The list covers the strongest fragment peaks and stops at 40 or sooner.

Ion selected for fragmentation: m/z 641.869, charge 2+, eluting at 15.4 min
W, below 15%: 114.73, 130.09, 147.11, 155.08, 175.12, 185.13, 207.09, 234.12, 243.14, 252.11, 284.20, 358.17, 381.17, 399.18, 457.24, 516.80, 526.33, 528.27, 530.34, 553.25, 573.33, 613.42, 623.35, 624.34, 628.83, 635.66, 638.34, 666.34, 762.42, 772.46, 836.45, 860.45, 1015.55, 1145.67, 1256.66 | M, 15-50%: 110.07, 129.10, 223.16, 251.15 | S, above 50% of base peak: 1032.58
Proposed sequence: HLPYIEKVQR (confidence 0.99)
Modified residues: none
Chemical formula: C59H95N17O15
Backbone bonds with an ion: 6 of 9
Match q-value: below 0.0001
Protein: Glycosyl hydrolase family 98 putative carbohydrate-binding module domain-containing protein (Amuc_0026, B2UL84)
Location: 203-212
Species: Akkermansia muciniphila
Residues the ladder does not order: P3-Y4, K7-Q9
Matched peaks: immonium H (110.07), y1 (175.12), a2 (223.16), b2 (251.15), y8^2 (516.80), y4 (530.34), y9^2 (573.33), b5 (624.34), y6 (772.46), y8-17 (1015.55), y8 (1032.58), y9 (1145.67)
Another precursor seems to contribute: HNFPGLPNGKDNKDQLK [z=3] - y1 (147.11), b2 (252.11), b3 (399.18), b5 (553.25), b6 (666.34), y7 (860.45), y11 (1256.66)

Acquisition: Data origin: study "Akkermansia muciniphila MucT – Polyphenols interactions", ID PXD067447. In terms of species, the sample is from Akkermansia muciniphila ATCC BAA-835. Sample details: strain: MucT (ATCC BAA-835); material: cells; medium: basal medium; treatment: vehicle control; time: 12 h. Enzyme used for proteolysis: trypsin. The mass spectrometer used was Orbitrap Exploris 480, with HCD as the fragmentation method.